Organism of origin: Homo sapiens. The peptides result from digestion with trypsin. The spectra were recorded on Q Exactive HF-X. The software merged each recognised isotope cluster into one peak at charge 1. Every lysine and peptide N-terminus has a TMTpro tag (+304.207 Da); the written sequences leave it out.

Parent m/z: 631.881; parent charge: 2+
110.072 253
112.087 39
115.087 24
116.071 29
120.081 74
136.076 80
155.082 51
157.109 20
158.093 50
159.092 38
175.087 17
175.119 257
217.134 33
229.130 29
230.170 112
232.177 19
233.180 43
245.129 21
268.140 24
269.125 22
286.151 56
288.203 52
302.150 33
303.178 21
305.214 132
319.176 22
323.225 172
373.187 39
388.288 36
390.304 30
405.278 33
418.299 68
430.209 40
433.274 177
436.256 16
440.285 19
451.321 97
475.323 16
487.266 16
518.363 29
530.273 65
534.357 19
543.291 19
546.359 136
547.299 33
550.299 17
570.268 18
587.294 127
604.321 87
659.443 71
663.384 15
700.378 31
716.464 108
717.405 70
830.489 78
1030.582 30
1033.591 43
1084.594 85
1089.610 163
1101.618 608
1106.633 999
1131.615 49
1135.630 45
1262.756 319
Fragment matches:
112.087	immonium R-NH3
120.081	immonium F
157.109	y(1)-H2O
158.093	y(1)-NH3
175.119	y(1)
286.151	y(2)-NH3
302.150	internal-GPF
303.178	y(2)
305.214	tag ion
373.187	internal-PFQ
405.278	a(1)
430.209	internal-GPFQ
433.274	b(1)
518.363	a(2)
530.273	y(4)-NH3
546.359	b(2)
547.299	y(4)
587.294	y(5)-NH3
604.321	y(5)
659.443	b(3)
700.378	y(6)-NH3
716.464	b(4)
717.405	y(6)
830.489	y(7)
1262.756	p
Proposed peptide: QIIGPFQR [secure, 99%]
PTMs: only the fixed ones
Matched intensity: 38%
Cleavages seen: 6 of 7
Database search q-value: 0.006
Source protein: Structural maintenance of chromosomes protein 1A (SMC1A, Q14683)
Location: 19-26
Neutral mass: 1261.747 Da
Residues the ladder does not order: P5-F6